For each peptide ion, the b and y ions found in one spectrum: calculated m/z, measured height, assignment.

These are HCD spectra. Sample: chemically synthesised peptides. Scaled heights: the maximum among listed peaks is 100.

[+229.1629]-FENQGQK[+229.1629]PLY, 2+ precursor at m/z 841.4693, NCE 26
295.17 : 1% [y2]
377.24 : 8% [b1]
392.22 : 9% [y3]
506.28 : 14% [b2]
620.32 : 6% [b3]
645.86 : 100% [b7++]
694.39 : 9% [b8++]
748.38 : 11% [b4]
749.48 : 12% [y4]
750.93 : 68% [b9++]
877.53 : 4% [y5]
933.46 : 14% [b6]
934.56 : 13% [y6]
1062.61 : 6% [y7]
1176.66 : 13% [y8]
1290.72 : 10% [b7]
1305.70 : 9% [y9]

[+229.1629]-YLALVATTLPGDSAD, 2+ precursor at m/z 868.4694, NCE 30
205.08 : 1% [y2]
292.11 : 2% [y3]
393.23 : 3% [b1]
506.32 : 4% [b2]
561.22 : 100% [y6]
577.35 : 9% [b3]
674.30 : 8% [y7]
690.44 : 25% [b4]
789.51 : 34% [b5]
860.54 : 21% [b6]
961.59 : 13% [b7]
1062.64 : 6% [b8]
1175.72 : 2% [b9]

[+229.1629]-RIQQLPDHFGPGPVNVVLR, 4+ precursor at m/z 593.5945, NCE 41
175.12 : 10% [y1]
288.20 : 4% [y2]
314.21 : 1% [b3++]
378.24 : 8% [b4++]
386.27 : 1% [b1]
387.27 : 4% [y3]
398.76 : 2% [y7++]
406.57 : 8% [b8+++]
434.78 : 10% [b5++]
455.59 : 1% [b9+++]
474.60 : 4% [b10+++]
475.79 : 3% [y9++]
483.31 : 4% [b6++]
486.34 : 3% [y4]
525.96 : 2% [b12+++]
540.82 : 100% [b7++]
600.38 : 11% [y5]
609.35 : 13% [b8++]
627.41 : 1% [b3]
699.45 : 5% [y6]
711.40 : 3% [b10++]
755.47 : 2% [b4]
796.50 : 8% [y7]
853.53 : 11% [y8]
868.56 : 3% [b5]
950.58 : 7% [y9]
1007.60 : 9% [y10]
1080.64 : 5% [b7]

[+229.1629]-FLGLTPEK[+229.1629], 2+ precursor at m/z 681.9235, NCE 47
376.28 : 56% [y1]
377.24 : 100% [b1]
490.32 : 29% [b2]
505.32 : 9% [y2]
547.34 : 61% [b3]
602.37 : 49% [y3]
660.43 : 19% [b4]
703.42 : 9% [y4]
761.48 : 6% [b5]
873.52 : 3% [y6]
986.61 : 1% [y7]

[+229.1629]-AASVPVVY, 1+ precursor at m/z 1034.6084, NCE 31
281.15 : 4% [y2]
301.21 : 10% [b1]
372.24 : 17% [b2]
459.28 : 94% [b3]
477.27 : 7% [y4]
558.34 : 100% [b4]
655.40 : 7% [b5]
754.47 : 25% [b6]
853.53 : 16% [b7]

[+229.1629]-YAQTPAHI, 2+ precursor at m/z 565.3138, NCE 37
269.16 : 78% [y2]
340.20 : 4% [y3]
393.23 : 14% [b1]
437.25 : 16% [y4]
464.27 : 23% [b2]
499.77 : 12% [b7++]
538.30 : 3% [y5]
592.33 : 51% [b3]
693.38 : 88% [b4]
790.43 : 5% [b5]
861.47 : 100% [b6]

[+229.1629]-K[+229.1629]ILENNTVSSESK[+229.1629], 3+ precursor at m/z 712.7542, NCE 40
294.22 : 21% [b1++]
350.76 : 28% [b2++]
376.28 : 24% [y1]
407.30 : 26% [b3++]
463.31 : 52% [y2]
471.82 : 39% [b4++]
528.84 : 50% [b5++]
585.87 : 87% [b6++]
587.43 : 22% [b1]
592.35 : 21% [y3]
636.39 : 43% [b7++]
679.38 : 36% [y4]
685.92 : 7% [b8++]
700.51 : 11% [b2]
729.44 : 5% [b9++]
766.41 : 100% [y5]
813.60 : 10% [b3]
865.48 : 28% [y6]
942.64 : 11% [b4]
966.53 : 9% [y7]
1056.68 : 9% [b5]
1080.57 : 4% [y8]
1170.72 : 9% [b6]
1194.62 : 4% [y9]
1271.77 : 3% [b7]
1323.66 : 2% [y10]
1370.84 : 1% [b8]
1436.74 : 1% [y11]

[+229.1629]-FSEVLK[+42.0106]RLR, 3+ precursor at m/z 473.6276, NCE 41
175.12 : 44% [y1]
288.20 : 16% [y2]
307.71 : 2% [y4++]
364.25 : 4% [y5++]
377.24 : 20% [b1]
413.78 : 25% [y6++]
444.30 : 2% [y3]
464.27 : 39% [b2]
521.82 : 12% [y8++]
566.34 : 16% [b7++]
593.31 : 100% [b3]
614.41 : 3% [y4]
692.38 : 29% [b4]
727.49 : 5% [y5]
805.47 : 8% [b5]
1042.64 : 3% [y8]

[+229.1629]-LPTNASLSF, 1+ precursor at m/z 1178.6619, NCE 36
166.09 : 1% [y1]
253.12 : 4% [y2]
343.25 : 100% [b1]
440.31 : 7% [b2]
541.35 : 12% [b3]
655.40 : 32% [b4]
726.43 : 25% [b5]
813.47 : 27% [b6]
836.41 : 3% [y8]
926.55 : 6% [b7]
1013.58 : 2% [b8]

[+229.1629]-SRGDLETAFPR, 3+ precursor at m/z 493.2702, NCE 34
175.12 : 11% [y1]
237.16 : 5% [b2++]
265.67 : 1% [b3++]
272.17 : 10% [y2]
323.18 : 100% [b4++]
379.72 : 3% [b5++]
419.24 : 8% [y3]
444.24 : 15% [b6++]
490.28 : 12% [y4]
494.77 : 13% [b7++]
530.29 : 30% [b8++]
591.32 : 18% [y5]
603.82 : 16% [b9++]
652.35 : 2% [b10++]
720.37 : 5% [y6]
833.45 : 13% [y7]
1005.50 : 1% [y9]
1059.56 : 2% [b8]

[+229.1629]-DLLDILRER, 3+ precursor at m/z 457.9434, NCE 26
175.12 : 1% [y1]
343.72 : 16% [y5++]
458.28 : 100% [b2]
514.32 : 1% [y8++]
599.36 : 2% [b8++]
686.39 : 8% [b4]

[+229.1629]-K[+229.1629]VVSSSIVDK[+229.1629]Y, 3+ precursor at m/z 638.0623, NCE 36
182.08 : 10% [y1]
294.22 : 25% [b1++]
343.75 : 38% [b2++]
393.29 : 45% [b3++]
436.80 : 28% [b4++]
480.32 : 42% [b5++]
523.83 : 89% [b6++]
539.34 : 100% [y2]
580.38 : 43% [b7++]
629.91 : 22% [b8++]
654.37 : 59% [y3]
686.50 : 9% [b2]
687.42 : 62% [b9++]
753.43 : 73% [y4]
785.56 : 12% [b3]
866.52 : 22% [y5]
872.60 : 6% [b4]
953.55 : 20% [y6]
959.63 : 12% [b5]
1040.58 : 7% [y7]
1127.61 : 35% [y8]
1159.75 : 13% [b7]
1226.68 : 13% [y9]
1258.81 : 10% [b8]
1325.75 : 7% [y10]
1373.84 : 9% [b9]